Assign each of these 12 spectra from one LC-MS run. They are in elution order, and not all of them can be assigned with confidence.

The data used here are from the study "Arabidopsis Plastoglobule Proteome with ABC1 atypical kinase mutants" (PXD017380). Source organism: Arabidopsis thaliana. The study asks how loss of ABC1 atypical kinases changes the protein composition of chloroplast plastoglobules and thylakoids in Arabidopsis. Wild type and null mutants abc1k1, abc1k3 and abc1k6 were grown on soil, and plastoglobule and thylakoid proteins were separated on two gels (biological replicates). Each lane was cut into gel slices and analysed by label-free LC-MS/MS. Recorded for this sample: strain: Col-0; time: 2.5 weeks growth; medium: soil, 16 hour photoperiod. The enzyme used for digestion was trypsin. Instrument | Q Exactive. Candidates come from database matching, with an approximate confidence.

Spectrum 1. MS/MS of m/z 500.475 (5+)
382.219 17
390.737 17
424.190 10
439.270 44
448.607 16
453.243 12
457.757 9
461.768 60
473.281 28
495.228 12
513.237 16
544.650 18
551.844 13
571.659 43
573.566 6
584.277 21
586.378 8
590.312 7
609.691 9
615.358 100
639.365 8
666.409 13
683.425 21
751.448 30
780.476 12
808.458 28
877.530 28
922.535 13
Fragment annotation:
- 615.358: y18+++
- 439.270: y8++
- 877.530: y8
- 473.281: y4
- 584.277: b7
- 683.425: y6
- 544.650: y16+++
- 390.737: y7++
- 513.237: b6
- 666.409: y12++
- 551.844: y10++
- 922.535: y18++
- 780.476: y7
- 495.228: b6-H2O
- 424.190: b5-H2O
- 586.378: y5
Best match: DSPAAAAAPDGATATKPKPPPIGP(+15.99)KR
Match confidence: unlikely, 35%

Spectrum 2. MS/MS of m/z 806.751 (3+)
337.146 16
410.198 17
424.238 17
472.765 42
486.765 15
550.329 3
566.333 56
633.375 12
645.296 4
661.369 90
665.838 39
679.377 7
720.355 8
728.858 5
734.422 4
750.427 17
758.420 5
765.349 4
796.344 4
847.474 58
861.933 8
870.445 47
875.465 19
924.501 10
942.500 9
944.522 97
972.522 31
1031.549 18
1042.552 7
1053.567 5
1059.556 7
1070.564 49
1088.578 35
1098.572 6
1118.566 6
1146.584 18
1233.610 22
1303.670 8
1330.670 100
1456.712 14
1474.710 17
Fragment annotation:
- 1330.670: y13
- 944.522: y9
- 661.369: b6-H2O
- 847.474: y8
- 566.333: y5
- 1070.564: b10-H2O
- 870.445: y17++
- 472.765: y9++
- 665.838: y13++
- 1088.578: b10
- 1233.610: y12
- 1031.549: y10
- 1146.584: y11
- 1474.710: b14
- 424.238: y8++
- 1456.712: b14-H2O
- 942.500: b9-H2O
- 861.933: y17-NH3++
- 679.377: b6
- 758.420: b7-H2O
- 728.858: b14-H2O++
Best match: EPQKPVPPSQPSS(+27.99)SPPPSPPPQK
Match confidence: unlikely, 25%
Competing matches: EPQKPVPPSQPSSS(+27.99)PPPSPPPQK (unlikely, 10%)

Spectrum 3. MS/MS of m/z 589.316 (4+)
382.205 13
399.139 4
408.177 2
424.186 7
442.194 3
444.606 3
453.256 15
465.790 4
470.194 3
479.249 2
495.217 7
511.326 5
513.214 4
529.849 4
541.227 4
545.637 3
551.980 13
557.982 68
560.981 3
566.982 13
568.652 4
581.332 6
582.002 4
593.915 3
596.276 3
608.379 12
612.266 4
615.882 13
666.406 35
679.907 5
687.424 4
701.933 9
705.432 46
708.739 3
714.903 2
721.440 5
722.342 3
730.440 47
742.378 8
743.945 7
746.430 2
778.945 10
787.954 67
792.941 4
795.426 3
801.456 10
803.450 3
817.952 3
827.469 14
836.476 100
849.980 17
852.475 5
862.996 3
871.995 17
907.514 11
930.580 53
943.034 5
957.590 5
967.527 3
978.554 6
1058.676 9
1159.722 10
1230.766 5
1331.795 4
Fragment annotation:
- 836.476: y17++
- 557.982: y17+++
- 787.954: y16++
- 930.580: y9
- 730.440: y15++
- 705.432: y7
- 666.406: y13++
- 871.995: y18++
- 827.469: y17-H2O++
- 615.882: y12++
- 608.379: y6
- 907.514: y19++
- 1159.722: y11
- 778.945: y16-H2O++
- 701.933: y14++
- 1058.676: y10
- 978.554: y21++
- 1230.766: y12
- 943.034: y20++
- 511.326: y5
- 721.440: y15-H2O++
- 612.266: b7
- 529.849: y10++
- 465.790: y9++
- 541.227: b6
- 1331.795: y13
- 444.606: y13+++
- 442.194: a5
- 708.739: y23+++
- 862.996: y18-H2O++
- 470.194: b5
Best match: DS(+27.99)PAAAAAPDGATATKPKPPPIGPK
Match confidence: likely, 75%
Competing matches: (+27.99)-DSPAAAAAPDGATATKPKPPPIGPK (unlikely, 10%)

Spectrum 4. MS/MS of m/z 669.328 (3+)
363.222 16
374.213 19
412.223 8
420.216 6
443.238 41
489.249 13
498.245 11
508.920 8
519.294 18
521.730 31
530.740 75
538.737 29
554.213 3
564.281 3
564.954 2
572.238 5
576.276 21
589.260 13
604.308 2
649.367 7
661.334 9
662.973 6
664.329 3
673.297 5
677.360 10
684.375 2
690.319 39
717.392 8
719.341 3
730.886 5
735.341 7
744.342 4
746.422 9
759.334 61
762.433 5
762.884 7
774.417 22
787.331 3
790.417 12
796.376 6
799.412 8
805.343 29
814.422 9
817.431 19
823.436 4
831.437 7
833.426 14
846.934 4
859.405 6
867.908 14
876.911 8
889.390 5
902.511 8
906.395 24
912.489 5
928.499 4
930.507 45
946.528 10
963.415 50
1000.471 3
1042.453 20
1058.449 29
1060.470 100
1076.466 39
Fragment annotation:
- 963.415: y9
- 930.507: b11
- 690.319: y6
- 1076.466: y10
- 1058.449: y10-H2O
- 538.737: y10++
- 805.343: y7
- 906.395: y8
- 576.276: y5
- 817.431: b10
- 374.213: y3
- 519.294: b6
- 867.908: y18-H2O++
- 799.412: b10-H2O
- 412.223: internal PSGGL
- 876.911: y18++
- 902.511: a11
- 735.341: y15-H2O++
- 673.297: y6-NH3
- 912.489: b11-H2O
- 744.342: y15++
- 787.331: y7-H2O
Best match: VGPPPAPSGGLP(+15.99)GTDNSDQAR
Match confidence: likely, 75%

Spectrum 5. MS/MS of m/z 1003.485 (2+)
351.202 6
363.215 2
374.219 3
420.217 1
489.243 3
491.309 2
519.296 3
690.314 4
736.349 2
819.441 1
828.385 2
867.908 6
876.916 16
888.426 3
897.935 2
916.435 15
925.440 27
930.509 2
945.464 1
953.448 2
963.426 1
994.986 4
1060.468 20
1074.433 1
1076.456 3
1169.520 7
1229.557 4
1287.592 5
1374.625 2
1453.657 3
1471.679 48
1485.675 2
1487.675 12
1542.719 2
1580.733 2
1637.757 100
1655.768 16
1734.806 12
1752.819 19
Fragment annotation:
- 1637.757: y17-H2O
- 1471.679: y15
- 925.440: y19++
- 1060.468: y10
- 1752.819: y18
- 1655.768: y17
- 876.916: y18++
- 916.435: y19-H2O++
- 1734.806: y18-H2O
- 867.908: y18-H2O++
- 351.202: b4
- 1287.592: y13
- 690.314: y6
- 489.243: y4
- 374.219: y3
- 1453.657: y15-H2O
- 736.349: y15++
- 1542.719: y16
- 828.385: y17++
- 1374.625: y14
- 963.426: y9
Best match: VGPPP(+15.99)APSGGLPGTDNSDQAR
Match confidence: likely, 75%

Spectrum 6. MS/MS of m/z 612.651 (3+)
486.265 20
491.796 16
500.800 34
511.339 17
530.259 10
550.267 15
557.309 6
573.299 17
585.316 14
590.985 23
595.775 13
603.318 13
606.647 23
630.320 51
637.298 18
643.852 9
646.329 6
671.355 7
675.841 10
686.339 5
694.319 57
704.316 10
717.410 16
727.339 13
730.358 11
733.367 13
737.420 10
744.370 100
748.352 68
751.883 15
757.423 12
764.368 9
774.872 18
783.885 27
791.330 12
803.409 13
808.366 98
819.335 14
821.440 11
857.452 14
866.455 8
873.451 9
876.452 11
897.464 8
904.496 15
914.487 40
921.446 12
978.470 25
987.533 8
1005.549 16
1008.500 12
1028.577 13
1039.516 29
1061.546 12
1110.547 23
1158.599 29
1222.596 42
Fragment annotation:
- 744.370: y7-CH4SO
- 808.366: y7
- 694.319: y6
- 630.320: y6-CH4SO
- 1222.596: y11
- 1158.599: y11-CH4SO
- 783.885: y14++
- 978.470: y9
- 606.647: prec-H2O+++
- 486.265: b4
- 637.298: y5
- 774.872: b14++
- 573.299: y5-CH4SO
- 751.883: y14-CH4SO++
- 550.267: y4
- 857.452: y8-CH4SO
- 1028.577: b9
- 733.367: y13++
- 921.446: y8
- 791.330: y7-NH3
- 1061.546: y10-CH4SO
- 675.841: y12++
- 643.852: b12++
Best match: IK(+27.99)TDKPFGINGSM(+15.99)DLR
Match confidence: possible, 50%
Competing matches: (+27.99)-IKTDKPFGINGSM(+15.99)DLR (possible, 40%)

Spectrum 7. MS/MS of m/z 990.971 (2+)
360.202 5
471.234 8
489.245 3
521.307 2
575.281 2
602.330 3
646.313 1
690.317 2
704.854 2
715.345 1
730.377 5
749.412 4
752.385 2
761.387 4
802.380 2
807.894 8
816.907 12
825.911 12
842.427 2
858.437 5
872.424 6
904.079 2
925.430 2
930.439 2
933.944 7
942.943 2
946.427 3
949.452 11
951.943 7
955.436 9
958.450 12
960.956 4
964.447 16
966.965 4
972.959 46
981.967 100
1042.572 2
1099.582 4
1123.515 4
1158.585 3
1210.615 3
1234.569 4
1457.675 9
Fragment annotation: none
Best match: unknown

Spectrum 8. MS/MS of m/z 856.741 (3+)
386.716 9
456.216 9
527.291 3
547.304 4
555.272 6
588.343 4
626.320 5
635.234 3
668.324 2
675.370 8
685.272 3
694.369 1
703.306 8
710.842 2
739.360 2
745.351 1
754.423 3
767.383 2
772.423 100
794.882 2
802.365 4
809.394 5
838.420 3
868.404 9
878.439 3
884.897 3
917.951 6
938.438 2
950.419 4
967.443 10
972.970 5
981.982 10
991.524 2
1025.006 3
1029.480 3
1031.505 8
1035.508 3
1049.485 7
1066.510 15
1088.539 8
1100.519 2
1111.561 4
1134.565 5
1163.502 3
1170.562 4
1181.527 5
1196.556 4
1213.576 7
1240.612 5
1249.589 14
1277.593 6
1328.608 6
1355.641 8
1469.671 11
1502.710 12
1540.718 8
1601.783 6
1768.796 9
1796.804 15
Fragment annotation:
- 772.423: y8
- 1066.510: b10
- 1796.804: b16
- 1502.710: y14
- 967.443: b9
- 1768.796: a16
- 386.716: y8++
- 675.370: y7
- 1355.641: y13
- 1049.485: b10-NH3
- 1213.576: b11
- 1328.608: b12
- 1601.783: y15
- 1240.612: y12
- 1196.556: b11-NH3
- 547.304: internal PHNVV
- 1170.562: y22++
- 1111.561: y11
- 950.419: b9-NH3
- 588.343: y6
- 1025.006: y19++
- 694.369: internal PHNVVF
Best match: NNAGYPHNVVFDED(-18.01)EIPSGVDVAK
Match confidence: unlikely, 35%

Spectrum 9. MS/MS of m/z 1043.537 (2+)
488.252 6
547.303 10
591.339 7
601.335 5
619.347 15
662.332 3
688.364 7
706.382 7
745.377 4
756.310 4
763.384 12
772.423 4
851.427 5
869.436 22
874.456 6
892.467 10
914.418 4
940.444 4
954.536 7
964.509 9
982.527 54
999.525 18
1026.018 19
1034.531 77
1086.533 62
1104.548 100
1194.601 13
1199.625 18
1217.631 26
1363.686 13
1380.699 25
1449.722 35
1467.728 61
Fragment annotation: none
Best match: none found

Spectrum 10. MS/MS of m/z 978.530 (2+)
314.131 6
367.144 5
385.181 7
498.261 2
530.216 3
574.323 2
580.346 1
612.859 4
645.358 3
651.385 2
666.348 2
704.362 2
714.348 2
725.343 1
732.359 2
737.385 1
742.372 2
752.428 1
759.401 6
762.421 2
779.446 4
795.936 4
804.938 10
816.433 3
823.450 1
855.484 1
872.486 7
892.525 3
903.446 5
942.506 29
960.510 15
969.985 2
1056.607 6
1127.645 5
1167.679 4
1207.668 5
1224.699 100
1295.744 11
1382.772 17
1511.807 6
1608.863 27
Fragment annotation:
- 1224.699: y11
- 1608.863: y15
- 1382.772: y13
- 1295.744: y12
- 804.938: y15++
- 872.486: y7
- 1056.607: y9
- 759.401: y6
- 1511.807: y14
- 1207.668: y11-NH3
- 1127.645: y10
- 795.936: y15-H2O++
- 612.859: y11++
- 645.358: y5
- 732.359: b7
- 704.362: a7
- 714.348: b7-H2O
- 742.372: y6-NH3
- 574.323: y4
- 580.346: internal PALALN
Best match: LYAPESAPALALNAQIE(+57.02)K
Match confidence: possible, 50%
Competing matches: LYAPESAPALALNAQIEK(+57.02) (unlikely, 25%)

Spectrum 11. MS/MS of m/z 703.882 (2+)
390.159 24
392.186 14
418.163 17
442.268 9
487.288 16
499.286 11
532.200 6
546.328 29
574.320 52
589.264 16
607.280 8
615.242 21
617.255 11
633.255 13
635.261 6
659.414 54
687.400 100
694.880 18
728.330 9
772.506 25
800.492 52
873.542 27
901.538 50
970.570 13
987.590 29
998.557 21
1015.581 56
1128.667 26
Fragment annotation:
- 687.400: y6
- 1015.581: y9
- 574.320: y5
- 800.492: y7
- 901.538: y8
- 1128.667: y10
- 998.557: y9-NH3
- 694.880: prec-H2O++
- 487.288: y4
- 589.264: b5-H2O
- 392.186: b3
- 499.286: y9-H2O++
- 442.268: y8-H2O++
- 607.280: b5
Best match: YDLNTIISSK(+27.99)PK
Match confidence: likely, 75%
Competing matches: YDLNTIISS(+27.99)KPK (unlikely, 10%)

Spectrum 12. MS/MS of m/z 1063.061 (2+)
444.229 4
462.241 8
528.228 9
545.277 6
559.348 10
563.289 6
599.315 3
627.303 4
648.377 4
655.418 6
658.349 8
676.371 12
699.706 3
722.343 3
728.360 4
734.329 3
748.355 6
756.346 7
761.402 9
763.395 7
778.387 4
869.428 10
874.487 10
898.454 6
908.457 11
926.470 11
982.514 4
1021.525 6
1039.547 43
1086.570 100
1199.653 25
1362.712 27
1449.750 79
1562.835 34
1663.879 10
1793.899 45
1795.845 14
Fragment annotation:
- 1086.570: y10
- 1449.750: y13
- 1039.547: b8
- 1562.835: y14
- 1362.712: y12
- 1199.653: y11
- 676.371: b5
- 926.470: b7
- 908.457: b7-H2O
- 874.487: y8
- 1663.879: y15
- 559.348: y5
- 528.228: internal PDLSD
- 761.402: y7
- 462.241: b3
- 658.349: b5-H2O
- 763.395: b6
- 1021.525: b8-H2O
- 563.289: b4
- 545.277: b4-H2O
- 444.229: b3-H2O
- 648.377: a5
- 627.303: internal PDLSDV
Best match: (+57.02)-KFETLSYLPDLSDVELAK
Match confidence: unlikely, 35%
Competing matches: K(+57.02)FETLSYLPDLSDVELAK (unlikely, 30%); KFE(+57.02)TLSYLPDLSDVELAK (unlikely, 5%)